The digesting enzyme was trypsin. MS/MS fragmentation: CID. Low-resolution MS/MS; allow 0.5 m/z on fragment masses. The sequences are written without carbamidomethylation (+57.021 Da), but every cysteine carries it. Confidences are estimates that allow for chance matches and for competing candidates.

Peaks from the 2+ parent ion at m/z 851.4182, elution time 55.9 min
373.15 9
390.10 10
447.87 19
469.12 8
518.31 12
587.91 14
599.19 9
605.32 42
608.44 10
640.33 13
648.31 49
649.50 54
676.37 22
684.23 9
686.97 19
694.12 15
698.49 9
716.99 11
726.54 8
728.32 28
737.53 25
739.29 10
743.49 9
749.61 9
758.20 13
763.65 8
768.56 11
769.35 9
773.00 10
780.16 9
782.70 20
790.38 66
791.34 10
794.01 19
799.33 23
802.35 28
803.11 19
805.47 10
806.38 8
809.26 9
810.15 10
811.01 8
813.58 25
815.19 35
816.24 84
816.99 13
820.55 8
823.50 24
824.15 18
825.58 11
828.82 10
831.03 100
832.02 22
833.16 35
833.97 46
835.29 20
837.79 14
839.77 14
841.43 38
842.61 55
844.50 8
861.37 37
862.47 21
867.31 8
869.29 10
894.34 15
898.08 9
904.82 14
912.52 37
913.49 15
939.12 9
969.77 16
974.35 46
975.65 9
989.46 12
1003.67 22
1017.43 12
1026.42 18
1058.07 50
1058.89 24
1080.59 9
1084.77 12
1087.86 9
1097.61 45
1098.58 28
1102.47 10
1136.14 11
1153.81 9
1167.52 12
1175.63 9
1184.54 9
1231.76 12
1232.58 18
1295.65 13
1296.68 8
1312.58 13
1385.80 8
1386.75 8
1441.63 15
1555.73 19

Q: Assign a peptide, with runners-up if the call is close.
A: LDLEEQLANASQENK (almost certain)

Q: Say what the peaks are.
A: 373.15 = y3-NH3, 390.10 = y3, 518.31 = y4, 605.32 = y5, 676.37 = y6, 728.32 = b6, 737.53 = y13 2+, 790.38 = y7, 791.34 = y7 isotope, 823.50 = b7-H2O, 841.43 = b7, 842.61 = parent-H2O 2+, 861.37 = y8, 862.47 = y8 isotope, 912.52 = b8, 913.49 = b8 isotope, 974.35 = y9, 1026.42 = b9, 1097.61 = b10, 1098.58 = b10 isotope, 1102.47 = y10, 1167.52 = b11-NH3, 1184.54 = b11, 1295.65 = b12-NH3, 1296.68 = b12-NH3 isotope, 1312.58 = b12, 1441.63 = b13, 1555.73 = b14

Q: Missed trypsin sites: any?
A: No missed cleavages.

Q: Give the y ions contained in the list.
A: y3, y4, y5, y6, y7, y8, y9, y10 and y13.

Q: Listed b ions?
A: b6, b7, b8, b9, b10, b11, b12, b13 and b14.